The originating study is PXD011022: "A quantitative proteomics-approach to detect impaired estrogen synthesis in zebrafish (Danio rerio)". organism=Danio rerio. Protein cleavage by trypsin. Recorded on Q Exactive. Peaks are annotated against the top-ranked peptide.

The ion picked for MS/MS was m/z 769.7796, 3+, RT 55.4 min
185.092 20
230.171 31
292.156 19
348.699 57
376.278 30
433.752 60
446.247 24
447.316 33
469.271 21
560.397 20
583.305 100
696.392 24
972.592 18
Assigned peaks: y1+ (376.278), y2+ (447.316), y3+ (560.397), y7+ (972.592), b2+ (446.247), b3+ (583.305), b3++ (292.156), b4+ (696.392), b4++ (348.699), b6++ (433.752), b7++ (469.271), PS internal (185.092), whole tag (230.171)
Proposed peptides:
#1 [TMT6plex]-TDHIVAAVGLEPSVELAK[TMT6plex] - near certain
Modifications: a TMT 6/10/11-plex tag on the N-terminus and a TMT 6/10/11-plex tag on K18 | Mass error: -3.5 ppm | Explained intensity: 100% | Source protein: Apoptosis-inducing factor 1, mitochondrial (aifm1, A0A8M2BCB6) | Position in protein: 528-545 | Organism: Danio rerio